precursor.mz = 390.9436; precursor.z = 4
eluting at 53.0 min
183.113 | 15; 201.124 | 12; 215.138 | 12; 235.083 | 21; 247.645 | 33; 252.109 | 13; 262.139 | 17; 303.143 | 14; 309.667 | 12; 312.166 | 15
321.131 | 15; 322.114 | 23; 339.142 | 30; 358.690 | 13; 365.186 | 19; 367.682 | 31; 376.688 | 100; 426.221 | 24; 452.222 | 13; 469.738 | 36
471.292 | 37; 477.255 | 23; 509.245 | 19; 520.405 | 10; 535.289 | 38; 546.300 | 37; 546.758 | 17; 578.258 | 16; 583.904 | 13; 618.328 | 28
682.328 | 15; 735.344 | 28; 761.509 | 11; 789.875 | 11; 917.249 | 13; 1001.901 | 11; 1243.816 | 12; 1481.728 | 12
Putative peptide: SNHLGNSVEEYRR
ID confidence: near certain, 99%
Alternatives: -
Molecular formula: C64H101N23O23
Calculated mass: 1559.7441 Da
Mass error: +0.8 ppm
Matched intensity: 55%
Bonds covered: 8 of 12
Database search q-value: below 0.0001
Source protein: RecBCD enzyme subunit RecB (recB, Q8KDI1)
Assignments:
- y5++, 376.688
- y7++, 469.738
- y3++, 247.645
- y5-H2O++, 367.682
- b3, 339.142
- y5-NH3, 735.344
- y6++, 426.221
- b3-NH3, 322.114
- y3-NH3, 477.255
- b5, 509.245
- y9-NH3++, 546.758
- int EEYR, 578.258
- y4++, 312.166
- b3-H2O, 321.131
- b6-H2O++, 303.143
- b4, 452.222
- int NH, 252.109

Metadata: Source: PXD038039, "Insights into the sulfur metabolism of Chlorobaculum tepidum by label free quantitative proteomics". The sample was obtained from Chlorobaculum tepidum TLS. The digest was prepared with trypsin. Fragmentation technique: HCD.